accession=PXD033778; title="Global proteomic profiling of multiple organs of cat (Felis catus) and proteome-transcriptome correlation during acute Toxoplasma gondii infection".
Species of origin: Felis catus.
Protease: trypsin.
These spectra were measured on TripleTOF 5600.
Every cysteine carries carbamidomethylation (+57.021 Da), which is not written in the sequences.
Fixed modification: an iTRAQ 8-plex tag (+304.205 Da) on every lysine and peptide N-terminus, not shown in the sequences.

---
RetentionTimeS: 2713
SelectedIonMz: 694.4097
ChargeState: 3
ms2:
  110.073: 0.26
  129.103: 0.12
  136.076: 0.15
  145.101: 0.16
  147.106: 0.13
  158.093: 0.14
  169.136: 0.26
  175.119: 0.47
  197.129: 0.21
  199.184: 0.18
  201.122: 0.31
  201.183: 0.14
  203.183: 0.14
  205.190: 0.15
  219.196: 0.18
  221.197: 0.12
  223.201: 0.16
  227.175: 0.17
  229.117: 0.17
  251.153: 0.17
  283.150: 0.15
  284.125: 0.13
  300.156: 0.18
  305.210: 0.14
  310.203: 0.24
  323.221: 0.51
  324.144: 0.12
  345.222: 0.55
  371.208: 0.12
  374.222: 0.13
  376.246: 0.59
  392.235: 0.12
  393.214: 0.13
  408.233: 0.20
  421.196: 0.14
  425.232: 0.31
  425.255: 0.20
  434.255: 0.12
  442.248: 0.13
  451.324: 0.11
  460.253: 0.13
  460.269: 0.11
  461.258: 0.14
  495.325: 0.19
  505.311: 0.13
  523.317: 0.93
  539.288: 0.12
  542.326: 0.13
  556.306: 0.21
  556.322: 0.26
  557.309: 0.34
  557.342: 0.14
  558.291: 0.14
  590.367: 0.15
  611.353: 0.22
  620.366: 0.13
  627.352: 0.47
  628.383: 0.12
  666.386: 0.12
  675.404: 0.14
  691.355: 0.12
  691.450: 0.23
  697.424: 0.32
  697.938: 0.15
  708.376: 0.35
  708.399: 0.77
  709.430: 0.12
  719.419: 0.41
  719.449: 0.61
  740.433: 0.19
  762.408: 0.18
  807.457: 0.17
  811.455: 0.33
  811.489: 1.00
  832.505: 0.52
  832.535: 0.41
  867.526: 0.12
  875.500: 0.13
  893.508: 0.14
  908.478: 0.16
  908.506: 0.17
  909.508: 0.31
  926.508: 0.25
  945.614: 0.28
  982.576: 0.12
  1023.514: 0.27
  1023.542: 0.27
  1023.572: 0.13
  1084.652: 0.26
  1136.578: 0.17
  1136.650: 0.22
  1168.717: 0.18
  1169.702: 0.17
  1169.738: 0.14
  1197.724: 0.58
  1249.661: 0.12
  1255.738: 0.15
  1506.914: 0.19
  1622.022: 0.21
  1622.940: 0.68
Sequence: AFPVLLLDTVPWHLR
Certainty: 99%
Modified residues: only the fixed ones
Elemental formula: C94[13C]7H157N24[15N]O22
Theoretical neutral mass: 2080.2140 Da
Error: -3.2 ppm
Intensity explained: 28%
Bond coverage: 13 of 14
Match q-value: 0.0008
Organism: Felis catus
Observed mass: 2080.207 Da
Residues whose order the peaks leave open: H13-L14
Interpreted peaks: imm(H) 110.07, y1-NH3 158.09, y1 175.12, whole tag 305.21, b1 376.25, y3-NH3 408.23, internal PWH 421.20, y3 425.26, a2 495.33, b2-H2O 505.31, b2 523.32, y4 611.35, b3 620.37, y5-NH3 691.36, y5 708.40, b4 719.45, y6 807.46, b5 832.54, y7 908.51, b6 945.61, y8 1023.54